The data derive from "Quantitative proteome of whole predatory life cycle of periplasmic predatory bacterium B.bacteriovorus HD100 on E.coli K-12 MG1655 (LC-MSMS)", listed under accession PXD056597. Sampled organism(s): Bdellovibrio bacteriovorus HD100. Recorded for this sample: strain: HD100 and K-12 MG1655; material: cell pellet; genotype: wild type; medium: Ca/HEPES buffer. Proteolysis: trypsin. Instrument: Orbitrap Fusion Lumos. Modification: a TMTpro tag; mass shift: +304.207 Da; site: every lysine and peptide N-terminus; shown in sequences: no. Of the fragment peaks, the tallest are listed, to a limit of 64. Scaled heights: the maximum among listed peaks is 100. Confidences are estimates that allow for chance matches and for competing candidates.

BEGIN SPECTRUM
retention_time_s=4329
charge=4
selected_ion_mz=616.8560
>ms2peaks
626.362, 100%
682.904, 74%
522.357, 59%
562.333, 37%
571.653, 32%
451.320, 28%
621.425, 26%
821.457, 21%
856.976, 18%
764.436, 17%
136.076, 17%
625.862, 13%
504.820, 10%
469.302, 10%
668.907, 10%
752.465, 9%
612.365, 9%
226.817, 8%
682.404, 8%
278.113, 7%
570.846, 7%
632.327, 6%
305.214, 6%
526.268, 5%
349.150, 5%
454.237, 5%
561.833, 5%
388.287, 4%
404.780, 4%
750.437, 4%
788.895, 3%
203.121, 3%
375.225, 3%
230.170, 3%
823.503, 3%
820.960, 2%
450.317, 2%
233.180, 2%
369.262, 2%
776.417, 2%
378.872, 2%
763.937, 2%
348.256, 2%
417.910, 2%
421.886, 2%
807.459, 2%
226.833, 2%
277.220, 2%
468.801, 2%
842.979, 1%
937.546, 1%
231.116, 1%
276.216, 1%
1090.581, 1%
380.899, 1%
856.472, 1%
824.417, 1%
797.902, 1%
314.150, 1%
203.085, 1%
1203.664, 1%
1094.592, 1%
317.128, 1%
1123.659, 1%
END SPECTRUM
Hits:
* KAEADQIYNAMVAK (confidence 0.99)
PTMs: only the fixed ones | Molecular formula: C91[13C]21H185N21[15N]6O31S | Organism: Bdellovibrio bacteriovorus
Assigned peaks:
y(1): 451.320
y(2): 522.357
y(3): 621.425
y(4): 752.465
y(5): 823.503
y(6): 937.546
b(1)++: 369.262
b(2)++: 404.780
b(3)++: 469.302
b(4)++: 504.820
b(5): 1123.659
b(5)++: 562.333
b(6)++: 626.362
b(7)++: 682.904
b(8)++: 764.436
b(9)++: 821.457
b(10)++: 856.976
int(AM): 203.085
int(MV-CO): 203.121
int(MV): 231.116
int(YN): 278.113
int(NAM): 317.128
int(YNA): 349.150
Y immonium: 136.076
whole tag: 305.214